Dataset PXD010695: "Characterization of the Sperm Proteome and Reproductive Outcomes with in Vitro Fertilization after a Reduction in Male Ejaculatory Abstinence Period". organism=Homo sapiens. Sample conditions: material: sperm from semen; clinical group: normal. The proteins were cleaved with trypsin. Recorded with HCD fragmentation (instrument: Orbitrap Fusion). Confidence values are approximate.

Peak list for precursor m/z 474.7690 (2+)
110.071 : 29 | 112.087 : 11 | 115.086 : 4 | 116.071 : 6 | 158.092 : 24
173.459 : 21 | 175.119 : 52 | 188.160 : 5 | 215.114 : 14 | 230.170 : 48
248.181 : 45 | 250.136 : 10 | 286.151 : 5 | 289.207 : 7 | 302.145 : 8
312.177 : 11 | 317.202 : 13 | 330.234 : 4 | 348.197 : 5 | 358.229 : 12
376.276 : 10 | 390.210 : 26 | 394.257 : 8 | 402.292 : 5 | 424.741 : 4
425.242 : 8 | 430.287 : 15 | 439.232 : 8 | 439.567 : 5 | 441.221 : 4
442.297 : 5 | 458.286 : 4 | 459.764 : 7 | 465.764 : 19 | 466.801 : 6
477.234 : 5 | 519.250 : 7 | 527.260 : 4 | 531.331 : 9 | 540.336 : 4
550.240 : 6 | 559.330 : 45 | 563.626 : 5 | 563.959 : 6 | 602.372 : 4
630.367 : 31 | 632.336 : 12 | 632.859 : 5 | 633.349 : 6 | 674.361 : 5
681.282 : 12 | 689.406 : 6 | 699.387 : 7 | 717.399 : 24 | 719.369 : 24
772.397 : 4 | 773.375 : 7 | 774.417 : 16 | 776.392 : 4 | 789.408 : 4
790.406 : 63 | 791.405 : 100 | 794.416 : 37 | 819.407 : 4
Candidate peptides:
1. [+229.1629]-SLEASGR (prob. 99%)
Modified residues: a TMT 6/10/11-plex tag on the N-terminus; Molecular formula: C36[13C]4H70N11[15N]O14; Monoisotopic mass: 947.5239 Da; Measured neutral mass: 947.523 Da
Marked peaks:
175.119,y1
390.210,y4
519.250,y5
632.336,y6
317.202,b1
430.287,b2
559.330,b3
630.367,b4
717.399,b5
774.417,b6
158.092,y1-NH3
215.114,y2-NH3
302.145,y3-NH3
699.387,b5-H2O
289.207,a1
402.292,a2
531.331,a3
602.372,a4
689.406,a5
465.764,precursor-H2O^2+
112.087,imm(R-NH3)
230.170,cleaved tag